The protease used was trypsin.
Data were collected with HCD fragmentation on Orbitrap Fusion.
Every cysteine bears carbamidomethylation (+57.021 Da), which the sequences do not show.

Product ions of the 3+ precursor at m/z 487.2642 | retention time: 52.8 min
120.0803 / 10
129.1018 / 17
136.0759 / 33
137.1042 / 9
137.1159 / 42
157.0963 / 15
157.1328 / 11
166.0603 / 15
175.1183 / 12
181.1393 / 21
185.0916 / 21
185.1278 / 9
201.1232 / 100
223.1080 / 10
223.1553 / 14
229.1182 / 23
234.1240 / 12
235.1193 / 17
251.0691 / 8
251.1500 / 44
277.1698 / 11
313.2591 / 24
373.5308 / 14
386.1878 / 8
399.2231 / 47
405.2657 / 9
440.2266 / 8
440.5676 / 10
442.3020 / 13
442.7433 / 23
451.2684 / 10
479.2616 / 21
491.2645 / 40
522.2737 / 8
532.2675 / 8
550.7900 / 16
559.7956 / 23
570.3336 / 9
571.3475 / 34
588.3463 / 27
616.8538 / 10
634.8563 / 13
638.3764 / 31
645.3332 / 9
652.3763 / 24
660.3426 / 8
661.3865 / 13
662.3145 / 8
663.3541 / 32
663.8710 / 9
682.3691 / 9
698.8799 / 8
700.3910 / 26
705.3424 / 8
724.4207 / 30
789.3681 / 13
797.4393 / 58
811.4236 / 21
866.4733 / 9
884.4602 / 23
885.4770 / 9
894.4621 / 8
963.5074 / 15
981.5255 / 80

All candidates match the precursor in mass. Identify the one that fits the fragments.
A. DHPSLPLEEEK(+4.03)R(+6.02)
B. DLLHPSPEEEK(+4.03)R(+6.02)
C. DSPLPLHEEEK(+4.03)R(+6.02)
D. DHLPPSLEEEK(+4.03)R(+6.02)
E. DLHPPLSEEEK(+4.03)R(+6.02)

The answer is B.

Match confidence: firm, 99%
Fragment assignments: 157.0963 is int. PS-CO | 157.1328 is y2++ | 181.1393 is y1 | 185.0916 is int. PS | 201.1232 is a2 | 223.1553 is int. LH-CO | 229.1182 is b2 | 235.1193 is int. HP | 251.1500 is int. LH | 277.1698 is y4-H2O++ | 313.2591 is y2 | 373.5308 is y9+++ | 399.2231 is y6++ | 442.3020 is y3 | 442.7433 is y7++ | 451.2684 is a4 | 479.2616 is b4 | 491.2645 is y8++ | 550.7900 is y9-H2O++ | 559.7956 is y9++ | 571.3475 is y4 | 645.3332 is b6-H2O | 663.8710 is y11-H2O++ | 700.3910 is y5 | 797.4393 is y6 | 963.5074 is y8-H2O | 981.5255 is y8